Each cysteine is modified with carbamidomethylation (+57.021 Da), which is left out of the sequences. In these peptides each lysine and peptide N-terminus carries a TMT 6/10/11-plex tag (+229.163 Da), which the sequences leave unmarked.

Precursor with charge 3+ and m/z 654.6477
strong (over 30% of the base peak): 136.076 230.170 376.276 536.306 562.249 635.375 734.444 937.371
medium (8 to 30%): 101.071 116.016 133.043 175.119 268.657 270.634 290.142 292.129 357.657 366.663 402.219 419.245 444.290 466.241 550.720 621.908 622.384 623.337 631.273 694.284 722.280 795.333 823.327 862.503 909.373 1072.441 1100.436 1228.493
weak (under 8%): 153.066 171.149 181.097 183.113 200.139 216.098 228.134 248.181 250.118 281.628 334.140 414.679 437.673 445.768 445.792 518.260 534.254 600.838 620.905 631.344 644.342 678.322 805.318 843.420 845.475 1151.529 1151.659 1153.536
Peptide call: GDCCTNYQVVCK
Certainty: near certain, 99%
PTMs: only the fixed ones
Theoretical neutral mass: 1960.9211 Da
Precursor mass error: +0.1 ppm
Matched intensity: 68%
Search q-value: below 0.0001
Organism: Rattus norvegicus
Precursor neutral mass: 1960.921 Da
Residues whose order the peaks leave open: G1-D2
Ion assignments: 376.276 y1 | 536.306 y2 | 268.657 y2^2 | 635.375 y3 | 734.444 y4 | 862.503 y5 | 402.219 b2 | 562.249 b3 | 722.280 b4 | 823.327 b5 | 937.371 b6 | 1100.436 b7 | 1228.493 b8 | 845.475 y5-NH3 | 805.318 b5-H2O | 534.254 a3 | 694.284 a4 | 795.333 a5 | 909.373 a6 | 1072.441 a7 | 200.139 int QV-CO | 216.098 int TN | 228.134 int QV | 292.129 int YQ | 101.071 imm. Q | 133.043 imm. C(cam) | 136.076 imm. Y | 230.170 cleaved tag

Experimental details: The sample is from Rattus norvegicus. Conditions of this sample: strain: INS-1E; material: cell lysate; medium: Krebs-Ringer bicarbonate HEPES buffer; multiplexed conditions: high glucose 16.7 mM and low glucose 2.5 mM at 5, 30 and 60 min. Proteins were subjected to digestion with trypsin. Measurements were performed with LTQ Orbitrap Elite as the instrument.